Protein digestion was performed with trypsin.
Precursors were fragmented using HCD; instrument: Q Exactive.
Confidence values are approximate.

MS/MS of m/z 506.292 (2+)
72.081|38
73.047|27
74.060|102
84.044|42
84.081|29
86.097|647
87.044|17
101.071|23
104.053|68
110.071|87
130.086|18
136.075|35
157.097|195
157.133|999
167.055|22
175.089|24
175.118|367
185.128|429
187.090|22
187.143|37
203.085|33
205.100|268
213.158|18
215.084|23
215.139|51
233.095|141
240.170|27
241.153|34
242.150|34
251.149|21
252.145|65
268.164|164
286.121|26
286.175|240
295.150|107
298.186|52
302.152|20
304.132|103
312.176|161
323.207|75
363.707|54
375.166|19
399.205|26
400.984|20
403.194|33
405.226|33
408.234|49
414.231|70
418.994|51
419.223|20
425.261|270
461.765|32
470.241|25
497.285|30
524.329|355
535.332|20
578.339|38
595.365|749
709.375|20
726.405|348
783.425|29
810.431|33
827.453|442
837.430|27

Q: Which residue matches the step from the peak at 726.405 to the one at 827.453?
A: Peak-to-peak difference 101.048; matches threonine (T), residue mass 101.048.

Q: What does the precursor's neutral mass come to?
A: 1010.569 Da, the result of (m/z minus 1.00728) times 2.

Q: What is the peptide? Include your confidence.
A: ALTMAVIHR [confident]

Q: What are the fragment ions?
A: 72.081 -> imm V; 74.060 -> imm T; 86.097 -> imm L/I; 104.053 -> imm M; 110.071 -> imm H; 157.133 -> a2; 175.089 -> MA-CO internal; 175.118 -> y1; 185.128 -> b2; 187.143 -> LT-CO internal; 203.085 -> MA internal; 205.100 -> TM-CO internal; 213.158 -> VI internal; 215.084 -> TM-H2O internal; 215.139 -> LT internal; 233.095 -> TM internal; 251.149 -> IH internal; 268.164 -> b3-H2O; 286.121 -> TMA-H2O internal; 286.175 -> b3; 295.150 -> y2-NH3; 298.186 -> y5 2+; 302.152 -> MAV internal; 304.132 -> TMA internal; 312.176 -> y2; 363.707 -> y6 2+; 399.205 -> b4-H2O; 405.226 -> y7-H2O 2+; 408.234 -> y3-NH3; 414.231 -> y7 2+; 425.261 -> y3; 461.765 -> y8-H2O 2+; 470.241 -> b5-H2O; 497.285 -> parent-H2O 2+; 524.329 -> y4; 578.339 -> y5-NH3; 595.365 -> y5; 709.375 -> y6-NH3; 726.405 -> y6; 810.431 -> y7-NH3; 827.453 -> y7

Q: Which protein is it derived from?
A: Larval serum protein 1 beta chain (Lsp1beta, P11996), residues 141 to 149.

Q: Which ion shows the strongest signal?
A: The peak at m/z 157.133 belongs to a2, i.e. the first 2 residues (AL), charge 1+, minus CO.

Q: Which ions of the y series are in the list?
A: y1, y2, y3, y4, y5, y6 and y7.